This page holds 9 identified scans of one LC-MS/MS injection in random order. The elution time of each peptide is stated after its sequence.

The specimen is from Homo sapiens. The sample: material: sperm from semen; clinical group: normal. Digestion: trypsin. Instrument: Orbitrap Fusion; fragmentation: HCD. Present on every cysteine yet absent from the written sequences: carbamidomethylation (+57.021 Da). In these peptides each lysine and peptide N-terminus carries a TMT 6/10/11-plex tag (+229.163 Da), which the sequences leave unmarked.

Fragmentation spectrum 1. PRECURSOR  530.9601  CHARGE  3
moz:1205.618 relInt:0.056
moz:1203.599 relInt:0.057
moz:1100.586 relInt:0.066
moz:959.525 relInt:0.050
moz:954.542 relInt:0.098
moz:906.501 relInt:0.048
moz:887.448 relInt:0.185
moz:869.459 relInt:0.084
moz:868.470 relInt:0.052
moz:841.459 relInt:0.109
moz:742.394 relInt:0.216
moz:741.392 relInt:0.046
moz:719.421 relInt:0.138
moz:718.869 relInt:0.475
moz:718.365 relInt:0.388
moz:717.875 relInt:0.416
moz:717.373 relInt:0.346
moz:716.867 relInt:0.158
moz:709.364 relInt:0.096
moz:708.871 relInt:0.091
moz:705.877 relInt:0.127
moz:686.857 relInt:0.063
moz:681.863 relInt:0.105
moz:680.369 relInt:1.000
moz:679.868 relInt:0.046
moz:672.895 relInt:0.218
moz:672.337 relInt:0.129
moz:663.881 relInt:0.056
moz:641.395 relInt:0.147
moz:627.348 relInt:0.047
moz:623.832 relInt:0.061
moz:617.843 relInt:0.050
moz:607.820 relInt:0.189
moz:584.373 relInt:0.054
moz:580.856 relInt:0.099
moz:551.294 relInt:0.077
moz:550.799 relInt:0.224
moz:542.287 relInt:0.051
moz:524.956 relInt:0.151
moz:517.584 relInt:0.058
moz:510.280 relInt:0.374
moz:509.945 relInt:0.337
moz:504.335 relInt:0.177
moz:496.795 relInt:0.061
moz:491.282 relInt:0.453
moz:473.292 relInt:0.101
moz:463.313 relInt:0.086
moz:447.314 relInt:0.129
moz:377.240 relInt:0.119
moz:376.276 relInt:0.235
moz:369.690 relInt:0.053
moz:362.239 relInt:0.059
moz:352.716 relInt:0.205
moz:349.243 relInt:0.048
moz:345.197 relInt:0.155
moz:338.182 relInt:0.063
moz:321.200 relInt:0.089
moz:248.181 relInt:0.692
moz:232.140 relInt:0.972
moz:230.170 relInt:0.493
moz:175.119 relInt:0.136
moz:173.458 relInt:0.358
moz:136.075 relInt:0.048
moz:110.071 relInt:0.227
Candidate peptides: {"FNPPSDKDGR": "secure, 99%"}
Labelled peaks: 175.12 = y1 | 230.17 = tag ion | 232.14 = y2 | 349.24 = a1 | 352.72 = y4++ | 377.24 = b1 | 491.28 = b2 | 524.96 = parent-H2O+++ | 542.29 = y8-NH3++ | 550.80 = y8++ | 607.82 = y9++ | 680.37 = b8++ | 869.46 = PPSDKD internal | 887.45 = b6 | 1100.59 = y8
tR = 16.6 min

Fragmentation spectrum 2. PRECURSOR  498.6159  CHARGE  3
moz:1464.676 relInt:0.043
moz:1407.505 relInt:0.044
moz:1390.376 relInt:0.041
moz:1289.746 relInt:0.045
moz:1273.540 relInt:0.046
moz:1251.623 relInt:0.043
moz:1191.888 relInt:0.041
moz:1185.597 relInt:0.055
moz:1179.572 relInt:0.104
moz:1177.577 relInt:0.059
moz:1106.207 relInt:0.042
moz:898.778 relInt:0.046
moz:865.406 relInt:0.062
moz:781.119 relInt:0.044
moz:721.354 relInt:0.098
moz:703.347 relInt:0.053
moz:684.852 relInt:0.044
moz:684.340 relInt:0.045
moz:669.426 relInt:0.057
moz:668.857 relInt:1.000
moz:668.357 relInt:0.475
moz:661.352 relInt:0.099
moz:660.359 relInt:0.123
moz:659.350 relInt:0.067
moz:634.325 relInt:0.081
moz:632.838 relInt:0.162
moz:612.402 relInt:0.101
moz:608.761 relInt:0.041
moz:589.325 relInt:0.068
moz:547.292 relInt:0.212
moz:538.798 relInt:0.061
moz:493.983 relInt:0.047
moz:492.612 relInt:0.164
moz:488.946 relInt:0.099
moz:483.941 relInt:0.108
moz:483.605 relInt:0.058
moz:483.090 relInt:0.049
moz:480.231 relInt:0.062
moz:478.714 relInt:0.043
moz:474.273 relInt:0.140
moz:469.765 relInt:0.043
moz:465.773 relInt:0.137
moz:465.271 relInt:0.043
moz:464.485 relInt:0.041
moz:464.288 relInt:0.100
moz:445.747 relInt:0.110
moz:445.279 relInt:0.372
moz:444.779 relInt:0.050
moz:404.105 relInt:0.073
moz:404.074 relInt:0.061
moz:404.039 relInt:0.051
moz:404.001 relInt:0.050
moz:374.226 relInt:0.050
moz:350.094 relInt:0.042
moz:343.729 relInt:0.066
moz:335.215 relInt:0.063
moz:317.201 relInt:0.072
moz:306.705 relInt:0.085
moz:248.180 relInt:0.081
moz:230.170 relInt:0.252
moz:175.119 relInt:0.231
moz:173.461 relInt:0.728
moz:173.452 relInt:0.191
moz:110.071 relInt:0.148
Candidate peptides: {"STESSSGPKR": "secure, 99%"}
Labelled peaks: 175.12 = y1 | 230.17 = tag ion | 306.71 = y3-NH3++ | 317.20 = b1 | 335.22 = y4-NH3++ | 343.73 = y4++ | 465.27 = y7-H2O++ | 474.27 = y7++ | 492.61 = parent-H2O+++ | 538.80 = y8++ | 547.29 = b3 | 589.33 = y9++ | 612.40 = y3-NH3 | 634.33 = b4 | 660.36 = b9++ | 669.43 = y4-NH3 | 703.35 = b5-H2O | 721.35 = b5 | 865.41 = b7
tR = 7.6 min

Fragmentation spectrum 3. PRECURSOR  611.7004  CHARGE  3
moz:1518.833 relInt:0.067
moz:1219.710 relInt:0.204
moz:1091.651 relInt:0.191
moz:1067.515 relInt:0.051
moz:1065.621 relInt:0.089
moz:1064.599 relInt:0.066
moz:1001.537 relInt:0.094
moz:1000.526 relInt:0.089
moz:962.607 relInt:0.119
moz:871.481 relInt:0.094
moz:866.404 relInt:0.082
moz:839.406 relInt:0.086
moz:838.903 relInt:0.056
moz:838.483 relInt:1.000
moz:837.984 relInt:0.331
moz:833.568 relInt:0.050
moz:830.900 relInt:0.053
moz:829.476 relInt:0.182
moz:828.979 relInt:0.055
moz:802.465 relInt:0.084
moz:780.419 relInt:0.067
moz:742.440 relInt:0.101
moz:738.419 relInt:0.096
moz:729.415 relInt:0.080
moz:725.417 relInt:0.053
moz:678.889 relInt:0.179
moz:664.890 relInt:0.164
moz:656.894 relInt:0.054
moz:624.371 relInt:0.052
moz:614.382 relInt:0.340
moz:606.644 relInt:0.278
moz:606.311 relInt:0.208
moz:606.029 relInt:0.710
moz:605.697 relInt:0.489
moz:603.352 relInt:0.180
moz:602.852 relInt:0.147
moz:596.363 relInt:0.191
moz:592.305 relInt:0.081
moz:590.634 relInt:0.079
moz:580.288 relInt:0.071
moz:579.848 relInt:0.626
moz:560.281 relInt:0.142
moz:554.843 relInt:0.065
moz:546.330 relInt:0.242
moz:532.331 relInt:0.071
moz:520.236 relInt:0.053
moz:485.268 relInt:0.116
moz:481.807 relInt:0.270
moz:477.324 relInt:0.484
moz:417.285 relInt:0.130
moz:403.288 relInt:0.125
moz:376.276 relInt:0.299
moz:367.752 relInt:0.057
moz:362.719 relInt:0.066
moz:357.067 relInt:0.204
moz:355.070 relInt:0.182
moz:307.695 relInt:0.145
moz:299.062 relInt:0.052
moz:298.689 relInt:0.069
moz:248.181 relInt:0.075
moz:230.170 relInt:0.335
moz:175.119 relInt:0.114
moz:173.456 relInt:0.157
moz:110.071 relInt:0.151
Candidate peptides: {"KFVEEQHTK": "secure, 99%"}
Labelled peaks: 110.07 = imm(H) | 230.17 = tag ion | 298.69 = y3-H2O++ | 307.70 = y3++ | 362.72 = y4-H2O++ | 367.75 = b2++ | 376.28 = y1 | 417.29 = b3++ | 477.32 = y2 | 481.81 = b4++ | 546.33 = b5++ | 605.70 = parent-H2O+++ | 606.03 = parent-NH3+++ | 614.38 = y3 | 678.89 = b7++ | 725.42 = y4-NH3 | 729.42 = b8++ | 742.44 = y4 | 833.57 = b3 | 871.48 = y5 | 962.61 = b4 | 1000.53 = y6 | 1001.54 = y6 M+1 | 1091.65 = b5 | 1219.71 = b6
tR = 14.2 min

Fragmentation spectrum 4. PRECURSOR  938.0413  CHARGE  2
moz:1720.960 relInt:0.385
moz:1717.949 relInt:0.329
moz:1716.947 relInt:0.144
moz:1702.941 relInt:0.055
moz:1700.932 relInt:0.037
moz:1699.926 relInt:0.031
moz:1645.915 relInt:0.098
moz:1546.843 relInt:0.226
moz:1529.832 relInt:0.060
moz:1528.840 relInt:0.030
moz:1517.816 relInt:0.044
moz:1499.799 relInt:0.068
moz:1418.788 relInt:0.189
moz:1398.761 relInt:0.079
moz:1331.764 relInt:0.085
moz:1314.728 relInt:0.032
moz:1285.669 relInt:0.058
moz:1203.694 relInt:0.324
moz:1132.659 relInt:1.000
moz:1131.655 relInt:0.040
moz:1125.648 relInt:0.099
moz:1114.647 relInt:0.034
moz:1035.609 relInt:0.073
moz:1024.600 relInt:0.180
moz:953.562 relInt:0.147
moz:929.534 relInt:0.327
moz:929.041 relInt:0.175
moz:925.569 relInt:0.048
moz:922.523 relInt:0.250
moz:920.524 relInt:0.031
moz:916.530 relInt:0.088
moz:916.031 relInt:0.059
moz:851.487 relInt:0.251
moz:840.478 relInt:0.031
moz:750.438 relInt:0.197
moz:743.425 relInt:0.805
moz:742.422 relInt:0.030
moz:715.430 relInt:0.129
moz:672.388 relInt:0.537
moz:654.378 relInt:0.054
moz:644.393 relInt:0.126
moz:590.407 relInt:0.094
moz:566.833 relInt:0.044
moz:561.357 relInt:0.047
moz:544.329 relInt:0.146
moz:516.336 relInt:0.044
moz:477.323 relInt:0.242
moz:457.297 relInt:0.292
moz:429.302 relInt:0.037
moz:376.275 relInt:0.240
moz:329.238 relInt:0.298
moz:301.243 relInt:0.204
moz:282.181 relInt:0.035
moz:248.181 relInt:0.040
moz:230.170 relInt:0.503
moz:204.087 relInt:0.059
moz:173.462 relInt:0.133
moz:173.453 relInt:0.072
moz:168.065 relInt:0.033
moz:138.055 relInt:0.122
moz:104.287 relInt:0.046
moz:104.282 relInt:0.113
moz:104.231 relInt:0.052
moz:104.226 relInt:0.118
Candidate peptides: {"VQSQAPLATCLTK": "secure, 99%"}
Labelled peaks: 230.17 = tag ion | 282.18 = APL internal | 301.24 = a1 | 329.24 = b1 | 376.28 = y1 | 429.30 = a2 | 457.30 = b2 | 477.32 = y2 | 516.34 = a3 | 544.33 = b3 | 566.83 = y8++ | 590.41 = y3 | 644.39 = a4 | 654.38 = b4-H2O | 672.39 = b4 | 715.43 = a5 | 743.43 = b5 | 750.44 = y4 | 840.48 = b6 | 851.49 = y5 | 922.52 = y6 | 925.57 = a7 | 929.04 = parent-H2O++ | 929.53 = parent-NH3++ | 953.56 = b7 | 1024.60 = b8 | 1035.61 = y7 | 1114.65 = y8-H2O | 1125.65 = b9 | 1132.66 = y8 | 1203.69 = y9 | 1285.67 = b10 | 1314.73 = y10-NH3 | 1331.76 = y10 | 1398.76 = b11 | 1418.79 = y11 | 1499.80 = b12 | 1528.84 = y12-H2O | 1529.83 = y12-NH3 | 1546.84 = y12
tR = 23.3 min

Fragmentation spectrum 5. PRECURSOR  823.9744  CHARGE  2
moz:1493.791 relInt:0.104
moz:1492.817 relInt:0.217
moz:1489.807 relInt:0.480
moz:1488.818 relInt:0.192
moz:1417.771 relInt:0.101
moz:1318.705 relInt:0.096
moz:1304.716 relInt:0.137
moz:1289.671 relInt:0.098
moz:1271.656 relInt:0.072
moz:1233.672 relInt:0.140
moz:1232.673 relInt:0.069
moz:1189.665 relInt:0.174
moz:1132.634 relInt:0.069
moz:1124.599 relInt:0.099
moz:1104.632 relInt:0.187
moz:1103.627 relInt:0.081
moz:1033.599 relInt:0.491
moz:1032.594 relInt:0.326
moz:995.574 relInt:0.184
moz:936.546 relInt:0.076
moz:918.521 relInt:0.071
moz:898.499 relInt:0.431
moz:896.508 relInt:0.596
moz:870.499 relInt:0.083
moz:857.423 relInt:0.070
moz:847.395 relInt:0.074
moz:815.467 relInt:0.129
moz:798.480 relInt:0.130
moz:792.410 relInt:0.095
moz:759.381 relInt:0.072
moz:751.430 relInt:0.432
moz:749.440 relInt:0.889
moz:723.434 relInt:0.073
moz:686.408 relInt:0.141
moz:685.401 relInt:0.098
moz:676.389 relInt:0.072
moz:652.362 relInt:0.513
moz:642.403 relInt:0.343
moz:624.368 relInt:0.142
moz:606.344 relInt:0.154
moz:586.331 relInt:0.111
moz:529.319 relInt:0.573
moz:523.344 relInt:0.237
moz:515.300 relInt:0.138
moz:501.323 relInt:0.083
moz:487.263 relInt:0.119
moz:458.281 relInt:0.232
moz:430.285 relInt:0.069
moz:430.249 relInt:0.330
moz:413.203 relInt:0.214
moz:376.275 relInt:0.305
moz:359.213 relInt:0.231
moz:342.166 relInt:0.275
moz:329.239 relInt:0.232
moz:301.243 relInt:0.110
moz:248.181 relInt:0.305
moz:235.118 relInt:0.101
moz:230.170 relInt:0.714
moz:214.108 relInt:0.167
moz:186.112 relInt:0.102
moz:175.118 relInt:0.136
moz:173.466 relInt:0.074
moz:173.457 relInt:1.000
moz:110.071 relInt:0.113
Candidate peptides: {"VEGHVFPEFK": "probable, 90%"}
Labelled peaks: 110.07 = imm(H) | 230.17 = tag ion | 301.24 = a1 | 329.24 = b1 | 376.28 = y1 | 430.29 = a2 | 458.28 = b2 | 515.30 = b3 | 523.34 = y2 | 586.33 = y8-H2O++ | 624.37 = a4 | 652.36 = b4 | 723.43 = a5 | 749.44 = y4 | 751.43 = b5 | 870.50 = a6 | 896.51 = y5 | 898.50 = b6 | 995.57 = y6 | 1124.60 = b8 | 1132.63 = y7 | 1189.67 = y8 | 1271.66 = b9 | 1318.71 = y9
tR = 24.5 min

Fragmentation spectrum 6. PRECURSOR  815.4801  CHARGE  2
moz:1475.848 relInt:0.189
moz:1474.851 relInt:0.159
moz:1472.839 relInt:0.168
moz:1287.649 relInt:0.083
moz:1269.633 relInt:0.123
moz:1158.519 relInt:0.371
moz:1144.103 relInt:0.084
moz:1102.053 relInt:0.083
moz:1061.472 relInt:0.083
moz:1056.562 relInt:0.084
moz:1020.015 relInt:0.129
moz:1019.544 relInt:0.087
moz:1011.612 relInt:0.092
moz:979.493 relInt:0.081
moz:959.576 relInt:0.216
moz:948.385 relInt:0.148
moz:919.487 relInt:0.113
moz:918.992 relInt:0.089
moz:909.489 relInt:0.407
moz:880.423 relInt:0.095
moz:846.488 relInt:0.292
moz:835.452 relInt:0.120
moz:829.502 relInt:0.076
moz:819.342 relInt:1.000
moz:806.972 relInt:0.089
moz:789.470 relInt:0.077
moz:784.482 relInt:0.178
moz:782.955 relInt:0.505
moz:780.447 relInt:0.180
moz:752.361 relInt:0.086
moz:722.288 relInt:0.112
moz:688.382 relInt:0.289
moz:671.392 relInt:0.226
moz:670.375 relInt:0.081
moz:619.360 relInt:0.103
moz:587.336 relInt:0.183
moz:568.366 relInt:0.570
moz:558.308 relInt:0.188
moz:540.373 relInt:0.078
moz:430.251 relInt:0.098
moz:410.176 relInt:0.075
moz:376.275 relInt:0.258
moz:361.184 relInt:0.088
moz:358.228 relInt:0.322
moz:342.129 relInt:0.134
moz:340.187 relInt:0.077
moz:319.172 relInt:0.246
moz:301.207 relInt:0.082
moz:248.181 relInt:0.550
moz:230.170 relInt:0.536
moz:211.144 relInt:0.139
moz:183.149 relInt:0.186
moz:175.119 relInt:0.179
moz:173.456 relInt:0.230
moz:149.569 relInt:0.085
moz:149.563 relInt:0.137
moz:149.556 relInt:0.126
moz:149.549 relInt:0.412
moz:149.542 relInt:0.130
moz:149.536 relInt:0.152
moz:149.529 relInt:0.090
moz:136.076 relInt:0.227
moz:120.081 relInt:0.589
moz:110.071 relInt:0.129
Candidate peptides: {"AEQLIGGLGGEK": "secure, 99%"}
Labelled peaks: 230.17 = tag ion | 301.21 = b1 | 376.28 = y1 | 430.25 = b2 | 558.31 = b3 | 619.36 = y4 | 671.39 = b4 | 784.48 = b5 | 789.47 = y6 | 806.97 = parent-NH3++ | 846.49 = y7 | 959.58 = y8 | 1011.61 = b8
tR = 26.2 min

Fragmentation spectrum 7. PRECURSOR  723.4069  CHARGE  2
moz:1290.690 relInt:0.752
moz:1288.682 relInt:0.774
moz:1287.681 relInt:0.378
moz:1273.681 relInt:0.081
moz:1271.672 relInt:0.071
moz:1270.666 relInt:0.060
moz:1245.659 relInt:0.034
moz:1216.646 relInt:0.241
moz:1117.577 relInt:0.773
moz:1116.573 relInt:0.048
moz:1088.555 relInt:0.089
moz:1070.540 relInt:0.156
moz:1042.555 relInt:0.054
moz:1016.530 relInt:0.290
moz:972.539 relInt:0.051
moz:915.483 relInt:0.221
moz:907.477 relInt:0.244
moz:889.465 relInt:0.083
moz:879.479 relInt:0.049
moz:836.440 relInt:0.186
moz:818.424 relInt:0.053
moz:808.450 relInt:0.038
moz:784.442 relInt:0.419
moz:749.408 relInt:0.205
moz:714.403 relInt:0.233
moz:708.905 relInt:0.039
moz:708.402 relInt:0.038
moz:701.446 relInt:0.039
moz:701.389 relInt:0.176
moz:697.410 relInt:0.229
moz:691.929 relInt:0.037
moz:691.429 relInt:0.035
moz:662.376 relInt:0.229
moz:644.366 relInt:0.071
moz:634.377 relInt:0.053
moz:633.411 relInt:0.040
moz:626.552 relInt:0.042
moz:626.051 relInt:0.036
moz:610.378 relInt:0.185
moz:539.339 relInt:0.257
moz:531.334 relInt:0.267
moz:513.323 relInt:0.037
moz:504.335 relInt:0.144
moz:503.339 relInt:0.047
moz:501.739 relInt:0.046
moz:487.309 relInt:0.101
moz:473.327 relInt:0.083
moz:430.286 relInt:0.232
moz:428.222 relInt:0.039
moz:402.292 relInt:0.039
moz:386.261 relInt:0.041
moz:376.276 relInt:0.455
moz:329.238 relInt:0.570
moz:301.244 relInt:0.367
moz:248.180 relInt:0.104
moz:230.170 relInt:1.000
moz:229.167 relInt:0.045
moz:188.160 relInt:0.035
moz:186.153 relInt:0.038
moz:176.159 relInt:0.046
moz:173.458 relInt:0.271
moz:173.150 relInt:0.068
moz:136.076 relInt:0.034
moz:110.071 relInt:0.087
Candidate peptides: {"VTTMSSAYK": "secure, 99%"}
Labelled peaks: 136.08 = imm(Y) | 230.17 = tag ion | 301.24 = a1 | 329.24 = b1 | 376.28 = y1 | 402.29 = a2 | 430.29 = b2 | 503.34 = a3 | 513.32 = b3-H2O | 531.33 = b3 | 539.34 = y2 | 610.38 = y3 | 634.38 = a4 | 644.37 = b4-H2O | 662.38 = b4 | 697.41 = y4 | 714.40 = parent-H2O++ | 749.41 = b5 | 784.44 = y5 | 808.45 = a6 | 818.42 = b6-H2O | 836.44 = b6 | 879.48 = a7 | 889.47 = b7-H2O | 907.48 = b7 | 915.48 = y6 | 1016.53 = y7 | 1070.54 = b8 | 1117.58 = y8
tR = 19.8 min

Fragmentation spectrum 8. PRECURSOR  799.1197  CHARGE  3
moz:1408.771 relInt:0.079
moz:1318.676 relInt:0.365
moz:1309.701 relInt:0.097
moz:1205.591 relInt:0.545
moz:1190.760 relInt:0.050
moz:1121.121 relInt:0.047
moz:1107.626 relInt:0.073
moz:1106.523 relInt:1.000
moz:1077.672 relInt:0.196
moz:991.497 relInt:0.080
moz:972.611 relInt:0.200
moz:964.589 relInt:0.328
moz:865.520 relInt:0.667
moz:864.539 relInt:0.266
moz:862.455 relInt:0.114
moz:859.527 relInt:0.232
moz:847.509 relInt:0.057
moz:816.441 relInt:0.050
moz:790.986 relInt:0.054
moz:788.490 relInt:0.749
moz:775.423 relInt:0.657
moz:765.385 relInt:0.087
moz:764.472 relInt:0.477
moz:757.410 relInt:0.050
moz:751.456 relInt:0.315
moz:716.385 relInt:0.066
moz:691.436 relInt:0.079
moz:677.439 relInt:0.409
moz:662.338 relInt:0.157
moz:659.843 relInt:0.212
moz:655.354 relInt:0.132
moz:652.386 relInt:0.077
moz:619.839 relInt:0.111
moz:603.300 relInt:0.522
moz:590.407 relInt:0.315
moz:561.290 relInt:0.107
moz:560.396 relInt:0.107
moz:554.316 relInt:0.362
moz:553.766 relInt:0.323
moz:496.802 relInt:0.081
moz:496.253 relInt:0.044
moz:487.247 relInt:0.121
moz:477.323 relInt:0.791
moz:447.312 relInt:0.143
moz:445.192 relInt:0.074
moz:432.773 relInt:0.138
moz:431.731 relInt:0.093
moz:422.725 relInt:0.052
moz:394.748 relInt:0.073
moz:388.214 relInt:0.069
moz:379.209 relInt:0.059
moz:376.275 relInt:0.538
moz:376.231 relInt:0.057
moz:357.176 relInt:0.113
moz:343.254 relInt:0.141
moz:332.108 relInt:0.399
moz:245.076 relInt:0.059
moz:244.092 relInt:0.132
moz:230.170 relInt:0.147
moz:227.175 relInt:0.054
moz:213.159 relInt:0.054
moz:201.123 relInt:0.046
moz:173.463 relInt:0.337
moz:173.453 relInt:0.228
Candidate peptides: {"EMATISEDVIIVTSSLTK": "secure, 99%"}
Labelled peaks: 201.12 = IS internal | 213.16 = VI internal | 227.18 = II internal | 230.17 = tag ion | 245.08 = ED internal | 332.11 = SED internal | 376.28 = y1 | 445.19 = ISED internal | 477.32 = y2 | 561.29 = b3 | 590.41 = y3 | 662.34 = b4 | 677.44 = y4 | 757.41 = b5-H2O | 764.47 = y5 | 775.42 = b5 | 847.51 = y6-H2O | 862.46 = b6 | 865.52 = y6 | 964.59 = y7 | 991.50 = b7 | 1077.67 = y8 | 1106.52 = b8 | 1190.76 = y9 | 1205.59 = b9 | 1318.68 = b10
tR = 38.4 min

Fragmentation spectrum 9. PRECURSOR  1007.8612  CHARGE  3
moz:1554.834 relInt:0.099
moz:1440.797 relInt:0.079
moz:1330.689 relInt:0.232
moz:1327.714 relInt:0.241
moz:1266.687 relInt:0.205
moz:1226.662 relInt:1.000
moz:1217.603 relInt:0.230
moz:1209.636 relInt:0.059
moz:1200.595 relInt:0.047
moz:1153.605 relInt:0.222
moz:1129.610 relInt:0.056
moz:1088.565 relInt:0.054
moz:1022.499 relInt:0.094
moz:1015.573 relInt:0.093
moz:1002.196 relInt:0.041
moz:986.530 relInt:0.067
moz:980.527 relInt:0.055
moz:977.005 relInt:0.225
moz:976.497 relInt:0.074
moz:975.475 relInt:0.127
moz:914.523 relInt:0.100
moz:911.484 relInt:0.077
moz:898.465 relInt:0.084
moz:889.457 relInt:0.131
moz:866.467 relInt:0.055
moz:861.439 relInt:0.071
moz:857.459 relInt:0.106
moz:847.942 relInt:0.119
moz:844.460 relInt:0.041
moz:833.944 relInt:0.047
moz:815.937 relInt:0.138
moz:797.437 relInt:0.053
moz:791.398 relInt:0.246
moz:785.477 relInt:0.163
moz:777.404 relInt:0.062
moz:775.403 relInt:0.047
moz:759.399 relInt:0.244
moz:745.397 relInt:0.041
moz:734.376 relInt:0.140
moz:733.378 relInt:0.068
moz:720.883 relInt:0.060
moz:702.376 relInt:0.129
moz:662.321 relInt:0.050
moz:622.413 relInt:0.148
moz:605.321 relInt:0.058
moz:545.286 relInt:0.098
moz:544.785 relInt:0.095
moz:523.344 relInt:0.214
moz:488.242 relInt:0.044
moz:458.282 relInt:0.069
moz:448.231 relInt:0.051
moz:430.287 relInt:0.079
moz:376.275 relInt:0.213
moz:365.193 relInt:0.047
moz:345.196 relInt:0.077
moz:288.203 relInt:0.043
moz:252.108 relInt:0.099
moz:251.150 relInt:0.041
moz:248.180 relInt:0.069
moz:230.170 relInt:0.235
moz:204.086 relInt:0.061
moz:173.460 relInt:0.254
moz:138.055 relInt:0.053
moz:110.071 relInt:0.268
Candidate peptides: {"DIM(ox)QQNLELHNLTPNTEYVFK": "secure, 99%"}
Labelled peaks: 110.07 = imm(H) | 230.17 = tag ion | 251.15 = LH internal | 252.11 = HN internal | 345.20 = b1 | 365.19 = LHN internal | 376.28 = y1 | 430.29 = a2 | 458.28 = b2 | 523.34 = y2 | 605.32 = b3 | 622.41 = y3 | 733.38 = b4 | 734.38 = b10++ | 785.48 = y4 | 791.40 = b11++ | 797.44 = b5-CH4SO | 847.94 = b12++ | 861.44 = b5 | 889.46 = b13-H2O++ | 898.47 = b13++ | 911.48 = b6-CH4SO | 914.52 = y5 | 975.48 = b6 | 986.53 = parent-CH4SO+++ | 1002.20 = parent-NH3+++ | 1015.57 = y6 | 1088.57 = b7 | 1129.61 = y7 | 1153.61 = b8-CH4SO | 1200.60 = b18++ | 1209.64 = y8-NH3 | 1217.60 = b8 | 1226.66 = y8 | 1266.69 = b9-CH4SO | 1327.71 = y9 | 1330.69 = b9 | 1440.80 = y10 | 1554.83 = y11
tR = 28.2 min